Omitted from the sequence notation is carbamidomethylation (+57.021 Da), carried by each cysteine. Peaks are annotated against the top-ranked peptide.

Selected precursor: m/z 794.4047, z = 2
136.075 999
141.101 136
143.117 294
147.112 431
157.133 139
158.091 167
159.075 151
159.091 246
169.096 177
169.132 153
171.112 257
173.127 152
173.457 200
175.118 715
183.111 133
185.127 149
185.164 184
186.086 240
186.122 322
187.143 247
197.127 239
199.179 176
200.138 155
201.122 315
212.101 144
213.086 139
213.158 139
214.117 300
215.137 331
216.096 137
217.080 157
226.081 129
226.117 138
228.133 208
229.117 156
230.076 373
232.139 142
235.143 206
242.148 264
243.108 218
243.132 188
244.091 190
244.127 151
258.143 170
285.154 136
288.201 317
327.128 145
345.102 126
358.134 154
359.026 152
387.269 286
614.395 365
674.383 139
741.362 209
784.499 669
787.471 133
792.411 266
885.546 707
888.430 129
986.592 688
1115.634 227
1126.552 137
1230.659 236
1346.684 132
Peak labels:
175.118 y1
885.546 y8
986.592 y9
784.499 y7
614.395 y5
288.201 y2
387.269 y3
1230.659 y11
1115.634 y10
243.108 b3
158.091 y1-NH3
358.134 b4
285.154 int(GIN)
226.081 b3-NH3
345.102 int(NDD)
Candidate: GANDDETTGINIVLR (prob. 0.99)
Formula: C65H110N20O26
Calculated monoisotopic mass: 1586.7900 Da
Mass error: +3.0 ppm
Bonds covered: 10 of 14
Neutral mass: 1586.795 Da

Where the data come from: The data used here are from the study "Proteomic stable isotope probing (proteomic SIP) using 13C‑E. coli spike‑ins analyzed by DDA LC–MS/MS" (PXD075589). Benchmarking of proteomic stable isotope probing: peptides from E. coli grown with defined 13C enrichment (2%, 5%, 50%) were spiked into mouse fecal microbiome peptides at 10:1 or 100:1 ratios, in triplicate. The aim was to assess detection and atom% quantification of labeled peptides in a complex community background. Experimental condition: organism: mouse gut microbiome with Escherichia coli spike-in; material: feces peptides spiked with E. coli peptides; treatment: 13C-labeled E. coli peptide spike-in; dose: 50 atom% 13C. The protein sample was treated with trypsin for digestion. Acquired on Orbitrap Fusion with HCD.